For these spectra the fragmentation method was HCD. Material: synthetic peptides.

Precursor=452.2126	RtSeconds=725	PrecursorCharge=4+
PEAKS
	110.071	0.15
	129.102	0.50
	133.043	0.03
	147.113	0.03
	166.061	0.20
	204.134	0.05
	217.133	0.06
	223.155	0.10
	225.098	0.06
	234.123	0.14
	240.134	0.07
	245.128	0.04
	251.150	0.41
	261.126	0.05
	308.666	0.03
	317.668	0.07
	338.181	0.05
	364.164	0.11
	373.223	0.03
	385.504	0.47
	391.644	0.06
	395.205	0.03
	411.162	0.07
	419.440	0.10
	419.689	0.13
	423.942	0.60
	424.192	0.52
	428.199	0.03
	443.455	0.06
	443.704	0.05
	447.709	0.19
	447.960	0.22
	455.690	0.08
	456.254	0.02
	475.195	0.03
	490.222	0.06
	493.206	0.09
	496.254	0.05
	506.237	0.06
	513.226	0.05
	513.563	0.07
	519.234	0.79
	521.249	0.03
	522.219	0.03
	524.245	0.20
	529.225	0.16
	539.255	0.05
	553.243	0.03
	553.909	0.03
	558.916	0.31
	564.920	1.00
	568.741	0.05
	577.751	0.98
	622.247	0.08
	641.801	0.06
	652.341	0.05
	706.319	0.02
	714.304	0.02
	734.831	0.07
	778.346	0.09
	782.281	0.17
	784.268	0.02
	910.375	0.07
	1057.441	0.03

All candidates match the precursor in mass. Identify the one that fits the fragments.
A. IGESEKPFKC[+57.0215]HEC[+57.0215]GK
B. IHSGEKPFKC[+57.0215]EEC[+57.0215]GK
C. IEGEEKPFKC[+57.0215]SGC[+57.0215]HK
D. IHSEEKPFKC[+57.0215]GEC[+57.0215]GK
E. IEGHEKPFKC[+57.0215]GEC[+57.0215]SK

Candidate B: IHSGEKPFKC[+57.0215]EEC[+57.0215]GK.

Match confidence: firm
Fragment ions: [(110.071, "Imm-H"), (129.102, "y1-H2O"), (133.043, "Imm-C(cam)"), (147.113, "y1"), (204.134, "y2"), (217.133, "internal-PF-CO"), (223.155, "a2"), (225.098, "internal-HS"), (245.128, "internal-PF"), (251.150, "b2"), (317.668, "b6-H2O++"), (338.181, "b3"), (364.164, "y3"), (373.223, "internal-KPF"), (385.504, "y9+++"), (391.644, "y6++"), (395.205, "b4"), (411.162, "internal-HSGE"), (423.942, "y14++++"), (424.192, "y14++++ M+1"), (428.199, "y10+++"), (447.709, "precursor-H2O++++"), (447.960, "precursor-NH3++++"), (455.690, "y7++"), (475.195, "y4-H2O"), (490.222, "y12+++"), (493.206, "y4"), (496.254, "a5"), (506.237, "b5-H2O"), (519.234, "y13+++"), (524.245, "b5"), (529.225, "y8++"), (553.909, "b14+++"), (564.920, "y14+++"), (568.741, "y9-H2O++"), (577.751, "y9++"), (622.247, "y5"), (641.801, "y10++"), (652.341, "b6"), (706.319, "y11++"), (734.831, "y12++"), (778.346, "y13++"), (782.281, "y6"), (910.375, "y7"), (1057.441, "y8")]